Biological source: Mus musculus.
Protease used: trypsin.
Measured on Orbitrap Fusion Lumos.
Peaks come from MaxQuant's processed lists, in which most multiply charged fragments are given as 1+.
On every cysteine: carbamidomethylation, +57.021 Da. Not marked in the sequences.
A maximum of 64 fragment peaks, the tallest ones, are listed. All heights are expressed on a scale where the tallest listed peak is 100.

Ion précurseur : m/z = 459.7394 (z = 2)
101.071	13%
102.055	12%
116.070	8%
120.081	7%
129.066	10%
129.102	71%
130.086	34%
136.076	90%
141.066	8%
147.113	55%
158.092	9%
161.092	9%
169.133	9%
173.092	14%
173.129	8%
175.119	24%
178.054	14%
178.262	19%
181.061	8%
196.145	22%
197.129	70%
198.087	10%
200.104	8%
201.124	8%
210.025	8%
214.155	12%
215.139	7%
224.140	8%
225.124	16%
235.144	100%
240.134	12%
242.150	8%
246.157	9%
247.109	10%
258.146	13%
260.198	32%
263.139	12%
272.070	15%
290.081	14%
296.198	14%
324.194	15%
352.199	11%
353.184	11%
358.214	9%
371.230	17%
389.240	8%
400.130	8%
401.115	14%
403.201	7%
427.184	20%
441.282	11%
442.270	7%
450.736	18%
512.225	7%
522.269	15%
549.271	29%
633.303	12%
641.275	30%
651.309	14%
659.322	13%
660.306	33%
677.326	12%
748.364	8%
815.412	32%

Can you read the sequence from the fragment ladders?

Given a precursor m/z of 459.7394 and a charge of 2+, the neutral mass equals 917.464 Da.

The y series is read from the C-terminus and starts from water plus a proton (19.018):
y1 147.113: +128.095 = K
y2 260.198: +113.085 = L/I
y3 389.240: +129.042 = E
y4 549.271: +160.031 = C(+57.02)
y5 677.326: +128.055 = Q
Last y ion to whole peptide (MH+): 241.15 = perhaps L/I + Q (order unknown)

Putting the steps together: <241.15>QCELK. This is not a full sequence. Any L could be I.

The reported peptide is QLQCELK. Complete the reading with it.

QL accounts for the 241.15 gap (calc. 241.143).
Whole peptide: calculated 917.464 Da, measured 917.464.

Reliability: confident
Marked peaks:
ion	m/z
a1	101.07
immonium E	102.06
y1-18	129.10
y1-17	130.09
y1	147.11
a2	214.16
b2-18	224.14
b2-17	225.12
b2	242.15
y2	260.20
b3-18	352.20
b3-17	353.18
y3-18	371.23
y3	389.24
prec-18^2	450.74
b4-18	512.23
y4	549.27
b5-18	641.28
y5-18	659.32
y5-17	660.31
y5	677.33